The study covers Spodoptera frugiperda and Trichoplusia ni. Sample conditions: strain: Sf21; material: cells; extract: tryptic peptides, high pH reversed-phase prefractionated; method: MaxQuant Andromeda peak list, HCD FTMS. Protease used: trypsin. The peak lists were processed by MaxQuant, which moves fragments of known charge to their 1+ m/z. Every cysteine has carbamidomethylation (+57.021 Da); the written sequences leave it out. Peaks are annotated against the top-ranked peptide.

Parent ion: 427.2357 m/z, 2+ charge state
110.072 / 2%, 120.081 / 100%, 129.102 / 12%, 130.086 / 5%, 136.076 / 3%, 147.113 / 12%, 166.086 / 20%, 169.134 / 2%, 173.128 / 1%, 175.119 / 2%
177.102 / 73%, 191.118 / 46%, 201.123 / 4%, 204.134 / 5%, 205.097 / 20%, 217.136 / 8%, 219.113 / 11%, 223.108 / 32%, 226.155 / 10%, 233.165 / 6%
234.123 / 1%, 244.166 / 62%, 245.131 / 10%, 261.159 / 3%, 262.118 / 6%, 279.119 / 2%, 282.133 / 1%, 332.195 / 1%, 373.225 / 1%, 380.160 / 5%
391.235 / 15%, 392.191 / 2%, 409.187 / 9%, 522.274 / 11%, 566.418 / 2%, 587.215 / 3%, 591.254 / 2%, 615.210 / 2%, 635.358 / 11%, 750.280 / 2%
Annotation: 147.113 = y1 +K, 244.166 = y2 +P, 391.235 = y3 +F, 522.274 = y4 +M, 635.358 = y5 +I, 219.113 = b2 +AF, 332.195 = b3 +I, 129.102 = y1-H2O, 130.086 = y1-NH3, 226.155 = y2-H2O, 373.225 = y3-H2O, 191.118 = a2, 217.136 = internal IM-CO, 233.165 = internal FI-CO, 245.131 = internal IM, 261.159 = internal FI, 120.081 = imm(F)
Putative peptide: AFIMFPK
Probability correct: 99%
Molecular formula: C43H64N8O8S; Share of listed intensity explained: 62%; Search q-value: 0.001; Measured neutral mass: 852.457 Da